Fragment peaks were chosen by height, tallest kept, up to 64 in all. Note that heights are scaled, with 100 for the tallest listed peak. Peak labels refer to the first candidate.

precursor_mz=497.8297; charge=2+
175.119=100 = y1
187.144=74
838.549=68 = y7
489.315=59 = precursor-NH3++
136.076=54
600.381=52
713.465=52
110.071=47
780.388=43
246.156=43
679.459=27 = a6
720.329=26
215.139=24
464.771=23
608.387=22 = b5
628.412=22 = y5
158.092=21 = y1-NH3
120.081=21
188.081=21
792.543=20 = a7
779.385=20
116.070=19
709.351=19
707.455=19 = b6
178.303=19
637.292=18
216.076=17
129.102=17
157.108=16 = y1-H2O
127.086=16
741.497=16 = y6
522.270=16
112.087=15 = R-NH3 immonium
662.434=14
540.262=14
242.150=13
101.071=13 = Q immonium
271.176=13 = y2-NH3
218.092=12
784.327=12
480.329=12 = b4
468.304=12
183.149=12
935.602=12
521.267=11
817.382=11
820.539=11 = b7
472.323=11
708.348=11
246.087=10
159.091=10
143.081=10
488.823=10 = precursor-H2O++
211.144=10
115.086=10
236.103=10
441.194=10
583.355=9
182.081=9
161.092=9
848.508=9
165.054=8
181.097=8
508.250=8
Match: RPIIQVLR
How sure: very strong, 99%
Other possibilities: none found
Mods: none; Molecular formula: C45H83N15O10; Theoretical neutral mass: 993.6447 Da; Precursor mass error: +0.1 ppm; Explained intensity: 34%; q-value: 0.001; Taxon: Scylla paramamosain; Measured neutral mass: 993.645 Da

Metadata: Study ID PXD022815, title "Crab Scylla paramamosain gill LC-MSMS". The analysed material came from Scylla paramamosain. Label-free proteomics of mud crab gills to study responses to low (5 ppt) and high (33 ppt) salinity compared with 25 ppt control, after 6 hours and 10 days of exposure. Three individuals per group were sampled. The protease here was trypsin. Setup: Orbitrap Fusion Lumos, HCD.